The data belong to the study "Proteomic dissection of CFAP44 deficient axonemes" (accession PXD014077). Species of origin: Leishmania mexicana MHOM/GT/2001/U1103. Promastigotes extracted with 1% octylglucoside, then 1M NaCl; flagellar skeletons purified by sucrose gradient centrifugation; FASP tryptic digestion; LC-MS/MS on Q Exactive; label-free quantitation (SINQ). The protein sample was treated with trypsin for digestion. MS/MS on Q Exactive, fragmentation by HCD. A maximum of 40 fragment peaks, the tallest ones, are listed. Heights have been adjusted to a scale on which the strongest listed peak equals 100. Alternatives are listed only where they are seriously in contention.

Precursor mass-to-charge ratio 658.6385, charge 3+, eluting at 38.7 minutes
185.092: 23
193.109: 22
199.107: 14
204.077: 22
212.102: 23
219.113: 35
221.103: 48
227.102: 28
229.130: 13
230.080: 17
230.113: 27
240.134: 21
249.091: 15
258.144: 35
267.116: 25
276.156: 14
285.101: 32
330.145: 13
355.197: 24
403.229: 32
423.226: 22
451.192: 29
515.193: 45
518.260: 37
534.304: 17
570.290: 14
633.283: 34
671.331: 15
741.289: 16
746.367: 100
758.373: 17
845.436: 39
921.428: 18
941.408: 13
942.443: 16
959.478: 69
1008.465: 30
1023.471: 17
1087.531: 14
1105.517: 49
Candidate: HM(ox)TEPEKPSYSTFFEK, confident, 99%
PTMs: oxidation on M2; Share of listed intensity explained: 40%; Cleavages seen: 11 of 15; Taxon: Leishmania mexicana; Precursor neutral mass: 1972.894 Da; Stretches of unproven order: H1-M2, T3-E4, P5-E6, E15-K16
Peaks accounted for:
* 221.103 = b2-CH4SO+
* 249.091 = b4-H2O++
* 258.144 = y2-H2O+
* 276.156 = y2+
* 285.101 = b2+
* 355.197 = internal PEK
* 423.226 = y3+
* 451.192 = b4-CH4SO+
* 515.193 = b4+
* 570.290 = y4+
* 671.331 = y5+
* 741.289 = b6+
* 758.373 = y6+
* 921.428 = y7+
* 1008.465 = y8+
* 1087.531 = y9-H2O+
* 1105.517 = y9+